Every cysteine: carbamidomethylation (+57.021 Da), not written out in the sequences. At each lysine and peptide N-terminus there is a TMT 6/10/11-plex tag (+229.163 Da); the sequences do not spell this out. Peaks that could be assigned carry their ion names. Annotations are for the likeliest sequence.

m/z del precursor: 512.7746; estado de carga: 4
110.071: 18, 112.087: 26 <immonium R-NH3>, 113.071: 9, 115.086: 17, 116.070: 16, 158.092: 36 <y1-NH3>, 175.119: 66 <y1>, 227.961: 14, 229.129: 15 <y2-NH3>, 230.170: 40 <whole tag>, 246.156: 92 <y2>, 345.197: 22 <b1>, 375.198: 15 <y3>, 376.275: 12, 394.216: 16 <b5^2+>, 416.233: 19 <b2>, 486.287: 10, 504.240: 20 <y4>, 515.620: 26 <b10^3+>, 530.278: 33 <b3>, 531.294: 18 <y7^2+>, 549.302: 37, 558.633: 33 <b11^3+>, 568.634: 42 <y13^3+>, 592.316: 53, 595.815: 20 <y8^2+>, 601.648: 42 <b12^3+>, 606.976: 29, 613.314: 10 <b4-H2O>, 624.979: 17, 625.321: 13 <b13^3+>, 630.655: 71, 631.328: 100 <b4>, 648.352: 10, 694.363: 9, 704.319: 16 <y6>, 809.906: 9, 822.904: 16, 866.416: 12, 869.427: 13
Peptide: DANTRAEKAEEEAR (0.99)
Modified residues: only the fixed ones
Calculated mass: 2047.0700 Da
Explained intensity: 66%
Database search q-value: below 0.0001

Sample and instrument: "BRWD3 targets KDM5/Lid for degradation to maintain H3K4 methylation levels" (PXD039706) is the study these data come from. Origin (species): Drosophila melanogaster. Conditions of this sample: material: embryos; time: 18-24 h after egg laying; extract: anti-HA immunoprecipitation; mixed conditions: BRWD3-HA IP and Oregon-R control IP, 3 replicates each. enzyme=trypsin. Data were collected with HCD fragmentation on Orbitrap Fusion.